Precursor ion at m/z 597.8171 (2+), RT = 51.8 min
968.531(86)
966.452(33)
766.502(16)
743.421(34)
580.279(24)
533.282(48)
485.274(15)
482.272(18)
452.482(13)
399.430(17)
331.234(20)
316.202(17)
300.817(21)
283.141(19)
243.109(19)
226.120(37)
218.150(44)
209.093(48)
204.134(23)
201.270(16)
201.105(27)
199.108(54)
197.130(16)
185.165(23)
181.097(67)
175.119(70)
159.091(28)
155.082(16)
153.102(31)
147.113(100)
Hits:
1) EPPQGAHFLAK | 0.99
PTMs: none
Error: +0.3 ppm
Explained intensity: 47%
Species: Rattus norvegicus
Order not fixed by the main ion series: E1-P2, P3-Q4, G5-A6, H7-F8
Peak labels:
968.531(86) = y9
966.452(33) = ?
766.502(16) = ?
743.421(34) = y7
580.279(24) = b6
533.282(48) = ?
485.274(15) = ?
482.272(18) = ?
452.482(13) = ?
399.430(17) = ?
331.234(20) = y3
316.202(17) = ?
300.817(21) = ?
283.141(19) = internal PQG
243.109(19) = ?
226.120(37) = internal PQ
218.150(44) = y2
209.093(48) = b2-H2O
204.134(23) = ?
201.270(16) = ?
201.105(27) = ?
199.108(54) = a2
197.130(16) = ?
185.165(23) = ?
181.097(67) = ?
175.119(70) = ?
159.091(28) = ?
155.082(16) = ?
153.102(31) = ?
147.113(100) = y1

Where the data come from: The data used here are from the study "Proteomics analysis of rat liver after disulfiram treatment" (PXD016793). The sample under study is from Rattus norvegicus. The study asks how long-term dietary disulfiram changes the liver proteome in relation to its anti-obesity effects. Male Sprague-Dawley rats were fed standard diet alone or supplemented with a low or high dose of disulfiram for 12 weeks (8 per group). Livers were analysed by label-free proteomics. Experimental condition: strain: Sprague-Dawley; material: liver; treatment: none (standard diet alone); dose: 0 mg/kg body weight; medium: standard diet; time: 12 weeks. The sample was digested using trypsin. Run on Q Exactive, fragmented with HCD.